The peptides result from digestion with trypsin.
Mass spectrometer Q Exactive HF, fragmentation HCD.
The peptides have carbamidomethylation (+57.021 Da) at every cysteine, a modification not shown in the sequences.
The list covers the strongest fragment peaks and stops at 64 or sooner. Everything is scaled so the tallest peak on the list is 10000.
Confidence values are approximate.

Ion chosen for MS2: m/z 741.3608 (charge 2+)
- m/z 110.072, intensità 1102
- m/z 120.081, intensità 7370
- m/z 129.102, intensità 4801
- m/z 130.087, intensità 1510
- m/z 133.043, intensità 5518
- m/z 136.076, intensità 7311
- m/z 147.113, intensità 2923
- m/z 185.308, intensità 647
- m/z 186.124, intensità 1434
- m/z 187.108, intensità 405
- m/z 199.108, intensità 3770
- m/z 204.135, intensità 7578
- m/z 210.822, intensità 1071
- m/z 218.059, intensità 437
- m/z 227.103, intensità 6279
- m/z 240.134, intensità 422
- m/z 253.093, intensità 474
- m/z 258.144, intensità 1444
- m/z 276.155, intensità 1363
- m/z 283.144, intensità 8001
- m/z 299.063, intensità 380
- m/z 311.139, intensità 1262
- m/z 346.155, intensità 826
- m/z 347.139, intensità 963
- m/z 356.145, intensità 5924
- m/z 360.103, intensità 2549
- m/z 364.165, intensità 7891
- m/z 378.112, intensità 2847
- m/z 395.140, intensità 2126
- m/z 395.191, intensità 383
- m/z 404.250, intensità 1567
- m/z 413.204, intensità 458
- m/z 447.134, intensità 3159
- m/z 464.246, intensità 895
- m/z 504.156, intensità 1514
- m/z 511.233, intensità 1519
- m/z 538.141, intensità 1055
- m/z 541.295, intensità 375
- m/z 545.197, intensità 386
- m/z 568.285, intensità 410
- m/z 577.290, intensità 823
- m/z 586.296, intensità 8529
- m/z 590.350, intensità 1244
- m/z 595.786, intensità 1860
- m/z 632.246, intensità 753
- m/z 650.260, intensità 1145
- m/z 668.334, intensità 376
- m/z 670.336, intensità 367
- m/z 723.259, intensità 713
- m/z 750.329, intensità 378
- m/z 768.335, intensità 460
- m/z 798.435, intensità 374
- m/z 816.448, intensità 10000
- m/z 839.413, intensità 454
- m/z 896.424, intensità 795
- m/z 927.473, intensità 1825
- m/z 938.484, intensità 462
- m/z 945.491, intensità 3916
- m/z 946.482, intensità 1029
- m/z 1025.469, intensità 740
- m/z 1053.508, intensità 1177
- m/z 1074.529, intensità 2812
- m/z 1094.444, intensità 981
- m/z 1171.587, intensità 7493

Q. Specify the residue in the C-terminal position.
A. Lysine, written K.

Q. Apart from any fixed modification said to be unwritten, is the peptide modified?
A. Negative.

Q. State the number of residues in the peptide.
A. Residues: 12.

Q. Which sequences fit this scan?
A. FYPEEPESVKEK
Assignment confidence: 99%

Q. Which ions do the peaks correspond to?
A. 147.11 -> y1; 276.16 -> y2; 404.25 -> y3; 590.35 -> y5; 816.45 -> y7; 945.49 -> y8; 1074.53 -> y9; 1171.59 -> y10; 586.30 -> y10^2; 311.14 -> b2; 129.10 -> y1-H2O; 130.09 -> y1-NH3; 258.14 -> y2-H2O; 798.44 -> y7-H2O; 927.47 -> y8-H2O; 464.25 -> y8-H2O^2; 577.29 -> y10-H2O^2; 283.14 -> a2; 187.11 -> int. SV; 199.11 -> int. PE-CO; 227.10 -> int. PE; 356.15 -> int. PEE; 413.20 -> int. PESV; 541.30 -> int. PESVK; 120.08 -> imm(F); 136.08 -> imm(Y)
Another precursor seems to contribute: YEHDVYSEAIEK [z=2] - 545.20 -> b4; 839.41 -> y7; 938.48 -> y8; 1053.51 -> y9; 1094.44 -> b9